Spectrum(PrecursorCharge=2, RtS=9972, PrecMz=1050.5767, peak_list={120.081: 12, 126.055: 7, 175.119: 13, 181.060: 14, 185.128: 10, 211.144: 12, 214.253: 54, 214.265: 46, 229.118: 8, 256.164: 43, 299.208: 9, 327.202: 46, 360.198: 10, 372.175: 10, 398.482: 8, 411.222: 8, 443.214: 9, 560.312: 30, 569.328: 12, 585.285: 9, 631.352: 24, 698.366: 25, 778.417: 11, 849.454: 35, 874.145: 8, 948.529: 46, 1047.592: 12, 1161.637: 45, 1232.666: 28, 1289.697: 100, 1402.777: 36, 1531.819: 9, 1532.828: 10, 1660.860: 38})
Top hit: AAIAIEELGANVVAFASLANR [50%]; else AALAIEELGANVVAFASLANR [50%]
These differ only by I and L, which have the same mass.
Precursor neutral mass: 2099.139 Da
Annotated peaks, assuming the first:
- y1, 175.119
- y3, 360.198
- y5, 560.312
- y6, 631.352
- y7, 778.417
- y8, 849.454
- y9, 948.529
- y10, 1047.592
- y11, 1161.637
- y12, 1232.666
- y13, 1289.697
- y14, 1402.777
- y15, 1531.819
- y16, 1660.860
- b3, 256.164
- b4, 327.202
- b6, 569.328
- b7, 698.366
- a4, 299.208
- internal AI, 185.128
- internal IEE, 372.175
- internal AIEE, 443.214
- imm F, 120.081
- y15 M+1, 1532.828

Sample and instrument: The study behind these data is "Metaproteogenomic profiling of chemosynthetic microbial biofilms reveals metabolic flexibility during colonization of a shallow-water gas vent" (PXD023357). The sample: organism: microbial mat metagenome (Epsilon- and Gammaproteobacteria); material: filamentous microbial biofilm; setting: shallow-water marine gas vent, about 3 m depth; extract: total protein, Laemmli buffer and urea, in-gel trypsin digest; method: label-free nanoLC-MS/MS, C18, Q Exactive HF, data-dependent acquisition. The peptides come from proteins digested with trypsin.